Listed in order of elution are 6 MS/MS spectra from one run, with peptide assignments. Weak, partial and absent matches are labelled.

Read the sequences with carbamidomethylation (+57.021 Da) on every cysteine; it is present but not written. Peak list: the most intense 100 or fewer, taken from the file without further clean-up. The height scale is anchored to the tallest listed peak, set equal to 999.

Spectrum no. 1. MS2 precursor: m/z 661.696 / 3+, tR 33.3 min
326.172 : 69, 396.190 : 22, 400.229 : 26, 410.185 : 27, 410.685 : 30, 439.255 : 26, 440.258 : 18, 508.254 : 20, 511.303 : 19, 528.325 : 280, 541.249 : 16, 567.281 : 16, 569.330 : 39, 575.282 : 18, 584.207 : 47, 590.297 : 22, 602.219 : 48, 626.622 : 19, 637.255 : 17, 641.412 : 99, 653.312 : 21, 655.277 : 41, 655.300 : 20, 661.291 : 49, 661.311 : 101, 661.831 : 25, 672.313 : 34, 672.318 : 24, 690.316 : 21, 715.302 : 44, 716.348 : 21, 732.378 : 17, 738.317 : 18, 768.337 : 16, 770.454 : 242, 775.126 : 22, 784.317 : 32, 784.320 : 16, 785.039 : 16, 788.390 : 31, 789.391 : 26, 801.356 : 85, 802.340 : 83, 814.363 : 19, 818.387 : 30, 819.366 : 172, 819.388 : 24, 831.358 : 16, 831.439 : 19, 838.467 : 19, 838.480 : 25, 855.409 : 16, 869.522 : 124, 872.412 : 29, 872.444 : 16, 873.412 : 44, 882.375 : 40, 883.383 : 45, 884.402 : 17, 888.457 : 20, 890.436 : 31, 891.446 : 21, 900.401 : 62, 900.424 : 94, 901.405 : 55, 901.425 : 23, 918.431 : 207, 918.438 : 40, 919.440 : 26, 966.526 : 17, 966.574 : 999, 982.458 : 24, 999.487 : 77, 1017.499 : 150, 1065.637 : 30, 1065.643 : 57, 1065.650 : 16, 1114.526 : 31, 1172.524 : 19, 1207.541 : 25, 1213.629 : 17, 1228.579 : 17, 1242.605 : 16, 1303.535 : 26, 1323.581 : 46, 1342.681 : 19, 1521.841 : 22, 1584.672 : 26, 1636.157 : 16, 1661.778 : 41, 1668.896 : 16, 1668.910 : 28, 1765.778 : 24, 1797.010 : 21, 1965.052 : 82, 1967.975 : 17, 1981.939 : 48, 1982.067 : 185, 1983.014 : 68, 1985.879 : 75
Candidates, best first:
- EGKFNNEVVPVEIPQRK [99%]
Assigned peaks: 966.574 y8, 528.325 y4, 770.454 y6, 918.431 b8, 819.366 b7, 1017.499 b9, 869.522 y7, 641.412 y5, 900.424 b8-H2O, 801.356 b7-H2O, 802.340 b7-NH3, 999.487 b9-H2O, 326.172 PVE internal, 1065.643 y9, 672.313 b6-H2O, 890.436 a8, 1668.910 y14, 410.185 b7 2+, 919.440 b8 isotope, 439.255 PVEI internal, 901.425 b8-H2O isotope, 1521.841 y13, 1797.010 y15, 690.316 b6, 891.446 a8 isotope, 511.303 y4-NH3, 1342.681 b12, 1213.629 b11

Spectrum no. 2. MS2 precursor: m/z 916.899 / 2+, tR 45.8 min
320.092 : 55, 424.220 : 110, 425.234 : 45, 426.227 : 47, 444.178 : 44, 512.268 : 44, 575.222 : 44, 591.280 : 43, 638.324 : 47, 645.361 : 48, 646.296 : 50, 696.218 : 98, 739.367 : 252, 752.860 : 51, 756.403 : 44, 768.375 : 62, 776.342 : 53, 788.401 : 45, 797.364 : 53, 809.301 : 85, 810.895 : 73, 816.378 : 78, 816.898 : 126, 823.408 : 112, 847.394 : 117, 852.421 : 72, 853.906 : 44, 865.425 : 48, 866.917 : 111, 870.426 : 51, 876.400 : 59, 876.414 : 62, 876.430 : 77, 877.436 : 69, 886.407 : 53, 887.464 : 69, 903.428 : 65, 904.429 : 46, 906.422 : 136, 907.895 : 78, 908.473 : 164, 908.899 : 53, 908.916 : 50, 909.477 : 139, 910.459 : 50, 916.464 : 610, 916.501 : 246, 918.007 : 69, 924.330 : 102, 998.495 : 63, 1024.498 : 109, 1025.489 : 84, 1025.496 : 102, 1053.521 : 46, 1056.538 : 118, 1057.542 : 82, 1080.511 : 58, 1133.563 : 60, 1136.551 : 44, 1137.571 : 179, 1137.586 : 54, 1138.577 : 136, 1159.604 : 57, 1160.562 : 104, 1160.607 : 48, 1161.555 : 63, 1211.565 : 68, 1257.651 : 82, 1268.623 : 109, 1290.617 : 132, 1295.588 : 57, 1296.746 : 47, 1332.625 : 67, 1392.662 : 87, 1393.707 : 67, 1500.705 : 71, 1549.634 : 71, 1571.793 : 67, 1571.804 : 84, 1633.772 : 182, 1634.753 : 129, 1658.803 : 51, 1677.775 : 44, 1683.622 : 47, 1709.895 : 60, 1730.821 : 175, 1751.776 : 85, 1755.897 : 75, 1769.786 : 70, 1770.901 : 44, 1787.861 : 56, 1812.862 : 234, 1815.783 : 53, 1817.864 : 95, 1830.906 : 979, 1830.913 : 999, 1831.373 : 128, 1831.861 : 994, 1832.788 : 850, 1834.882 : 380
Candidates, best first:
- MNDGM[Oxidation]MLDGLTDVYNK [65%]
- M[Oxidation]NDGMMLDGLTDVYNK [10%]
- MNDGMM[Oxidation]LDGLTDVYNK [10%]
Assigned peaks (first sequence): 1832.788 precursor, 739.367 y6, 424.220 y3, 1268.623 y11, 1024.498 y9, 924.330 b8, 1025.496 y9 isotope, 696.218 b6, 809.301 b7, 907.895 precursor-H2O 2+, 1137.586 y10

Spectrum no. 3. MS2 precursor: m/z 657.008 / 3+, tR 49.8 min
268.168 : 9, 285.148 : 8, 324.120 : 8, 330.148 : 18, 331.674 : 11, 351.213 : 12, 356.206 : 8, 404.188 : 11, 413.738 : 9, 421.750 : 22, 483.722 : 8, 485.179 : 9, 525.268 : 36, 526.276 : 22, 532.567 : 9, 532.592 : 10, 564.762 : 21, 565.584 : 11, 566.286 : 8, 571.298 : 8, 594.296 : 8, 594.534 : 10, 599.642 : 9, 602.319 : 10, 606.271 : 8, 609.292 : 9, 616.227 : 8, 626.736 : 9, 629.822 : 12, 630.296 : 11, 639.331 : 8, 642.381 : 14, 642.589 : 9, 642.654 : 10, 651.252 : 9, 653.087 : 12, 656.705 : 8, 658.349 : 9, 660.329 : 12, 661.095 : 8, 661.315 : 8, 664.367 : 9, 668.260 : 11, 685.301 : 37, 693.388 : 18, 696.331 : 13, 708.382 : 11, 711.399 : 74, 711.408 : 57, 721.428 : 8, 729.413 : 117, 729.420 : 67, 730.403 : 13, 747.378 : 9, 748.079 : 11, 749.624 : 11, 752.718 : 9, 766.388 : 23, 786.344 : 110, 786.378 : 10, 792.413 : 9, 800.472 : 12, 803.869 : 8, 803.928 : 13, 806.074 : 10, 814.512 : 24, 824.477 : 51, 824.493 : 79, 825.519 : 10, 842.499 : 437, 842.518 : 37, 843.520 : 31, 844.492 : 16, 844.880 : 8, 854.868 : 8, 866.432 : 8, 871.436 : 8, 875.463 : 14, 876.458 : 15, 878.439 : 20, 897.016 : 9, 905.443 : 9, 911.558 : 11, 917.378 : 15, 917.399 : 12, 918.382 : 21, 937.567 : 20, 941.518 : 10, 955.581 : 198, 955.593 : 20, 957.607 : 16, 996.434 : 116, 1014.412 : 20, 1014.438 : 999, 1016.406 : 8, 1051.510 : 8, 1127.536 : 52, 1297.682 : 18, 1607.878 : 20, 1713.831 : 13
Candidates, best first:
- KATIDLSIIPMTCGSSFK [90%]
Assigned peaks: 1014.438 y9, 842.499 b8, 955.581 b9, 729.413 b7, 996.434 y9-H2O, 786.344 y7, 824.493 b8-H2O, 711.399 b7-H2O, 685.301 y6, 525.268 y5, 526.276 y5 isotope, 421.750 b8 2+, 937.567 b9-H2O, 330.148 PMT internal, 917.378 y8, 642.381 b6, 356.206 b7-H2O 2+

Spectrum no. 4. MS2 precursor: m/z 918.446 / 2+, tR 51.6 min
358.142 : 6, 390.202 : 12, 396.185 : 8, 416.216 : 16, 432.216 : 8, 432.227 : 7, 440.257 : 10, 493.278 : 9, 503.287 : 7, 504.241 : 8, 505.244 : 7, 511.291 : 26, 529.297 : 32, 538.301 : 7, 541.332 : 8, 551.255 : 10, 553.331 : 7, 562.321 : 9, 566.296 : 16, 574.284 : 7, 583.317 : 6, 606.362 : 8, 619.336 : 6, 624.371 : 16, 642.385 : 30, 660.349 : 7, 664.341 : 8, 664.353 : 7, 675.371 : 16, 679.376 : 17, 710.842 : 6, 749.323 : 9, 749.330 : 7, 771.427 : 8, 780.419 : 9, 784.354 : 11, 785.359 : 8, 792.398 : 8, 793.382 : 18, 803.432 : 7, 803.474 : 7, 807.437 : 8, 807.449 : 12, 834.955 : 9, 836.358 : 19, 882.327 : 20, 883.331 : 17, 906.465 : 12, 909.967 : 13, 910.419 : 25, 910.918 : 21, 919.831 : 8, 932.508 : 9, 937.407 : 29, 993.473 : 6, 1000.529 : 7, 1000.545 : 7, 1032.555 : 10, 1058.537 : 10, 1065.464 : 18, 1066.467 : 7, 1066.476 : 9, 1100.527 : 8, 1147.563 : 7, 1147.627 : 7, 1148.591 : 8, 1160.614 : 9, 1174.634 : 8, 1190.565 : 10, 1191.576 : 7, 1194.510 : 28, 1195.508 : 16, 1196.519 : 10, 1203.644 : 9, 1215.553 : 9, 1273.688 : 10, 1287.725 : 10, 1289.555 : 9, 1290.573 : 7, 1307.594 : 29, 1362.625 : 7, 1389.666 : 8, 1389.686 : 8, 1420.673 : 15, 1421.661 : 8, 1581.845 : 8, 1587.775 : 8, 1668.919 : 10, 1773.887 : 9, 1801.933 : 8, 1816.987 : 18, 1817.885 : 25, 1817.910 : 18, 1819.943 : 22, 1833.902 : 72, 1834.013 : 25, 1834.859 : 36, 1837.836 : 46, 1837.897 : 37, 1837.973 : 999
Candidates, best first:
- GASVTLIEQTSDDWWK [90%]
Assigned peaks: 529.297 b6, 642.385 b7, 1307.594 y10, 937.407 y7, 1194.510 y9, 511.291 b6-H2O, 836.358 y6, 1065.464 y8, 624.371 b7-H2O, 416.216 b5, 1195.508 y9 isotope, 1420.673 y11, 1196.519 y9 2nd isotope, 1066.476 y8 isotope, 771.427 b8, 749.330 y5, 1000.529 b10, 1066.467 y8 isotope, 710.842 y11 2+
Probably co-isolated: QM[Oxidation]VTFDDFYTAIENK, 2+, precursor 919.42. Ions: 390.202 y3, 503.287 y4, 675.371 y6, 1100.527 y9, 1215.553 y10, 1362.625 y11

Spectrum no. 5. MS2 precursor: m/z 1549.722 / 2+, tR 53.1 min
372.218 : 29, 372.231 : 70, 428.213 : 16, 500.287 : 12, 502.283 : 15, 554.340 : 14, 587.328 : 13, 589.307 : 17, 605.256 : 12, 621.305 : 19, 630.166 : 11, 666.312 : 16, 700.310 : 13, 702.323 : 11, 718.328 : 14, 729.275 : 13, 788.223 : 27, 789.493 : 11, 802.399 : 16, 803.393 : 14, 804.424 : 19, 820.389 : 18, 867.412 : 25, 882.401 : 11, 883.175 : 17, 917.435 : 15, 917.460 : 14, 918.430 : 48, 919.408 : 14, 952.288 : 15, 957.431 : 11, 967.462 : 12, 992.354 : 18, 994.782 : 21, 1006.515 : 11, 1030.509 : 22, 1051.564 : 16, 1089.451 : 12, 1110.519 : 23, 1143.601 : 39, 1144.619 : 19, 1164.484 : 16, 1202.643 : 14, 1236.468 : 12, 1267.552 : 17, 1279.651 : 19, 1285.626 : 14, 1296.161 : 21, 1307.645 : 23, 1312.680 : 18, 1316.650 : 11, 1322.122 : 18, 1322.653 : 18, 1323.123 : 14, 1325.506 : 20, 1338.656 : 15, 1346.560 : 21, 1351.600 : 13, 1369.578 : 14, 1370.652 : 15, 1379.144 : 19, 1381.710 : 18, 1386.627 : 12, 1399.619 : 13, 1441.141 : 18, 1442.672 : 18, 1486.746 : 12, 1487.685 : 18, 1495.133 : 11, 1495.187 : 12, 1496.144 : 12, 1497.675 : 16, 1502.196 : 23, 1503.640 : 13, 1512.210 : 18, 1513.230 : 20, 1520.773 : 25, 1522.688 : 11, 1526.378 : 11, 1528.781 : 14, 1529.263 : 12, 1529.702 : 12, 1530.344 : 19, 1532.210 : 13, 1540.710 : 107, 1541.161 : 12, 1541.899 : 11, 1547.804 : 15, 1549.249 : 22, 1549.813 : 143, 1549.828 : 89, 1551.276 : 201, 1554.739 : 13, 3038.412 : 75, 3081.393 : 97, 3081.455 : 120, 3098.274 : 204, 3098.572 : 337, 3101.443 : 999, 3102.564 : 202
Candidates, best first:
- INDDFLFECTNSQGNSILLDNTSQPGAK [90%]
Assigned peaks: 1540.710 precursor-H2O 2+, 1143.601 y11, 372.218 y4, 1030.509 y10, 802.399 y8, 917.435 y9, 718.328 b6, 1369.578 b11, 500.287 y5, 605.256 b5

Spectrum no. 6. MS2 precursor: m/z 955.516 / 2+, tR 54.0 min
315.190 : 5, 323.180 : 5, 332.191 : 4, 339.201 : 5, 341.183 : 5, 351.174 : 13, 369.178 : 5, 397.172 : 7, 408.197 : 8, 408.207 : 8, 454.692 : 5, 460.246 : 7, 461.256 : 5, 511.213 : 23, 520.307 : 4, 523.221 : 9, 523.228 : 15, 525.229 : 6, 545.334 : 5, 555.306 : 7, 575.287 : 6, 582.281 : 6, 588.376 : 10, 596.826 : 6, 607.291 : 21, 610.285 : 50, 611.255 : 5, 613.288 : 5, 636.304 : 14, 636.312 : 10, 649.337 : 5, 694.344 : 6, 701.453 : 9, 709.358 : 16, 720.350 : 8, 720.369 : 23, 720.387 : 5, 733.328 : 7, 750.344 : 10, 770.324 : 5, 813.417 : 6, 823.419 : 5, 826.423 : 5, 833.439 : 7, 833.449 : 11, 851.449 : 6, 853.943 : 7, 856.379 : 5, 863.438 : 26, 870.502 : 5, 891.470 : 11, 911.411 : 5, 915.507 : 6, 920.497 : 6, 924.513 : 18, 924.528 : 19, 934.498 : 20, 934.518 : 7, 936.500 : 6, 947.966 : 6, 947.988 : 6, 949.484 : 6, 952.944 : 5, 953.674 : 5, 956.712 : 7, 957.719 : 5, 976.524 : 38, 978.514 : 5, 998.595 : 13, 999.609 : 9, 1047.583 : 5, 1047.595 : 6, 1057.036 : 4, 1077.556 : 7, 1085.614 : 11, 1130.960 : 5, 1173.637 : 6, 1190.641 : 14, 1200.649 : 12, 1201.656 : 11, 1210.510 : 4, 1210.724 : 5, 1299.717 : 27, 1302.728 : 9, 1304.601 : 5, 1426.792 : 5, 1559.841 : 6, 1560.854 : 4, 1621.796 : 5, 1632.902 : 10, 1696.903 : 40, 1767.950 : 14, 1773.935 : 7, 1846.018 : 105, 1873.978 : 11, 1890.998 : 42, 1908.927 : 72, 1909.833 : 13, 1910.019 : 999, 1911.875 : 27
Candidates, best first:
- AAAHGDINLITLLM[Oxidation]GAQGK [90%]
Assigned peaks: 1910.019 precursor, 1696.903 y16, 976.524 b10, 863.438 b9, 720.369 y7, 607.291 y6, 934.498 y9, 523.228 b6, 1767.950 y17, 1190.641 b12, 351.174 b4, 833.449 y8, 636.312 b7, 750.344 b8, 1632.902 y16-CH4SO, 408.197 b5, 1077.556 b11, 733.328 b8-NH3, 460.246 y5, 853.943 b17 2+, 1559.841 y15, 1173.637 b12-NH3, 870.502 y9-CH4SO, 1047.583 y10, 323.180 a4, 1560.854 y15 isotope, 332.191 y3

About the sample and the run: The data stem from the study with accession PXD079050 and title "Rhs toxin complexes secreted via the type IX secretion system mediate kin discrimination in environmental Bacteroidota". The biological source of the sample is Chryseobacterium nematophagum. Conditions of this sample: material: culture supernatant (secreted proteins); time: overnight culture; extract: TCA precipitation. The protein sample was treated with trypsin for digestion. Instrument used: timsTOF HT.